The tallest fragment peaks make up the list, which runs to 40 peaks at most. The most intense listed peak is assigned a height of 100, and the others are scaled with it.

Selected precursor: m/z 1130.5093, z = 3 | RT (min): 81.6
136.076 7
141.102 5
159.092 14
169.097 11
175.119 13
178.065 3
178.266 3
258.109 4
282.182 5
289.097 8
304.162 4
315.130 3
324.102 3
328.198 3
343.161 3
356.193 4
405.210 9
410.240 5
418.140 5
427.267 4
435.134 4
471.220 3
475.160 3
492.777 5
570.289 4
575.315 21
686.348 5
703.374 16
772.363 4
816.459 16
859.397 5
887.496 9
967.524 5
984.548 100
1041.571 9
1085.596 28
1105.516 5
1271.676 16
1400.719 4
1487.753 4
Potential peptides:
#1 VGAGGLDGYSVEYC[Carbamidomethyl]QEGC[Carbamidomethyl]SEWTPALQGLTER, probability 0.90
Mods: carbamidomethylation on C14 and carbamidomethylation on C18 | Error: +2.5 ppm | Bonds covered: 14 of 30 | Species: Mus musculus | Neutral mass: 3388.506 Da | Order not shown by the fragments: V1-D7, G8-E12, Y13-C18, G27-L28
Assigned peaks:
984.55 y_9
1085.60 y_10
575.32 y_5
703.37 y_6
1271.68 y_11
816.46 y_7
159.09 W immonium
175.12 y_1
169.10 internal PA
887.50 y_8
405.21 y_3
289.10 internal C[Carbamidomethyl]Q
136.08 Y immonium
410.24 internal PALQ
418.14 internal C[Carbamidomethyl]QE
141.10 internal PA-28
492.78 y_9^2+
967.52 y_9-17
1105.52 b_12
282.18 internal PAL
686.35 y_6-17
859.40 b_10-18
258.11 internal QE
570.29 b_7
1400.72 y_12
304.16 y_2
1487.75 y_13
772.36 b_9-18
315.13 internal QEG
343.16 internal GGLD
475.16 internal C[Carbamidomethyl]QEG
324.10 internal YC[Carbamidomethyl]

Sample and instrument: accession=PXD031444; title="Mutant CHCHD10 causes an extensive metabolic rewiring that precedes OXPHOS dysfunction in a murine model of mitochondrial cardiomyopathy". The sample under study is from Mus musculus. Sample details: material: heart. Digestion enzyme: trypsin. The measurements used Orbitrap Fusion Lumos as the mass spectrometer and HCD for fragmentation.